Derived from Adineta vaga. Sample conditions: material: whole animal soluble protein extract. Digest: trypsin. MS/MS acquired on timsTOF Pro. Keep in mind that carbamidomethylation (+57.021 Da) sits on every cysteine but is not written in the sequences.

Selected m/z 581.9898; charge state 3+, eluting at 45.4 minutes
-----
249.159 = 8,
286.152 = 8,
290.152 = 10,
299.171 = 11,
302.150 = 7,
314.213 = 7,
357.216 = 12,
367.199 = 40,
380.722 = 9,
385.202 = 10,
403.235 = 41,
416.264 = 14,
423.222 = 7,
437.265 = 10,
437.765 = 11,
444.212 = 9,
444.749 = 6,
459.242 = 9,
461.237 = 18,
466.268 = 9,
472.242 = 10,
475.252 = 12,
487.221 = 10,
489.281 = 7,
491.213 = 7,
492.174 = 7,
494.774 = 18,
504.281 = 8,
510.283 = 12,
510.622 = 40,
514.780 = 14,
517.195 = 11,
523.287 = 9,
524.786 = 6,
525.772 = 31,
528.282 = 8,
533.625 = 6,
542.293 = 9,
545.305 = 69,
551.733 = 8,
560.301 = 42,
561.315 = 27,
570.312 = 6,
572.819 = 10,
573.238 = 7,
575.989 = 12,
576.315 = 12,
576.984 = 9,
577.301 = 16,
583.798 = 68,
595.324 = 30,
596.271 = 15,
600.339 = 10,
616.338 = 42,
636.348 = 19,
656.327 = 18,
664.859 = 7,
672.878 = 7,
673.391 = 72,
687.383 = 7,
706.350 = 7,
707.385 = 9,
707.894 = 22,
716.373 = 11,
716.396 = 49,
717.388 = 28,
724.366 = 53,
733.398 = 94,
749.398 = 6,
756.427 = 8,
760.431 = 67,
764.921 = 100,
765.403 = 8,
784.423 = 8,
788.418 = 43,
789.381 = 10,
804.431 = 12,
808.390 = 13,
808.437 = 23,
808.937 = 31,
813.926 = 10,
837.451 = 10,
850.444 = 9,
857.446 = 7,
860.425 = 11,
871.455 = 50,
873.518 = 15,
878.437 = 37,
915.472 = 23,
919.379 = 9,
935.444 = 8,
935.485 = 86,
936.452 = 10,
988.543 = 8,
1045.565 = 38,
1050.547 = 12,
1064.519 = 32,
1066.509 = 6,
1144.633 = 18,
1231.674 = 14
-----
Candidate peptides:
- KSPSLSVGDISKEIGAR | 0.99
Modified residues: none
Formula: C74H130N22O26
Bonds covered: 13 of 16
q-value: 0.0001
Explained peaks: 286.15 -> y3-NH3, 357.22 -> int. LSVG, 380.72 -> y7²⁺, 416.26 -> y4, 437.27 -> y8²⁺, 437.77 -> y8²⁺ isotope, 494.77 -> y9²⁺, 510.28 -> y15³⁺, 514.78 -> y10-NH3²⁺, 523.29 -> y10²⁺, 528.28 -> y5-NH3, 545.31 -> y5, 572.82 -> y11²⁺, 575.99 -> prec-H2O³⁺, 576.32 -> prec-NH3³⁺, 600.34 -> b6, 616.34 -> y12²⁺, 664.86 -> b13²⁺, 672.88 -> y13²⁺, 673.39 -> y6, 707.39 -> y14-H2O²⁺, 716.40 -> y14²⁺, 756.43 -> b8, 760.43 -> y7, 764.92 -> y15²⁺, 808.44 -> y16²⁺, 808.94 -> y16²⁺ isotope, 871.46 -> b9, 873.52 -> y8, 988.54 -> y9, 1045.57 -> y10, 1144.63 -> y11, 1231.67 -> y12